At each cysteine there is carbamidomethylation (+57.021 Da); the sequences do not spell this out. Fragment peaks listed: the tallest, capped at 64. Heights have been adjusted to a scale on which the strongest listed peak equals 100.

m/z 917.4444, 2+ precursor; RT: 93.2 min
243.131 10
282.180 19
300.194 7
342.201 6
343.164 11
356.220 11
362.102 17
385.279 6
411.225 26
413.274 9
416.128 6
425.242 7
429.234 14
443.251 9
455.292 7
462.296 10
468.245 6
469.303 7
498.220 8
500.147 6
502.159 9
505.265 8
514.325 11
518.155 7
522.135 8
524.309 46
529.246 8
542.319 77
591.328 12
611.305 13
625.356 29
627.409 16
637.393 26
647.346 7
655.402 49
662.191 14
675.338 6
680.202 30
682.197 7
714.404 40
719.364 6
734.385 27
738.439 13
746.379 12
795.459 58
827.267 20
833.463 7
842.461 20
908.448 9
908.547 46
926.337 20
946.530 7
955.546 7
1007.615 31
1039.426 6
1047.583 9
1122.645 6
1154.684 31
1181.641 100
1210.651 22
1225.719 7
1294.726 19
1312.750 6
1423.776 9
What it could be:
  DMDCSAFVIGIYTLTK (0.99)
PTMs: only the fixed ones
Formula: C81H128N18O26S2
Calculated mass: 1832.8689 Da
Error: +2.9 ppm
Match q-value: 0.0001
Measured neutral mass: 1832.874 Da
Residues whose order the peaks leave open: D1-D3, T13-K16
Annotated peaks: y_4 = 462.30, y_5 = 625.36, y_6 = 738.44, y_7 = 795.46, y_8 = 908.55, y_9 = 1007.62, y_10 = 1154.68, y_11 = 1225.72, y_12 = 1312.75, b_3 = 362.10, b_4 = 522.14, b_6 = 680.20, b_7 = 827.27, b_8 = 926.34, b_9 = 1039.43, b_6-H2O = 662.19

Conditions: Taxonomy: Adineta vaga. Recorded for this sample: material: whole animal soluble protein extract. The protease used was trypsin. Spectra from timsTOF Pro.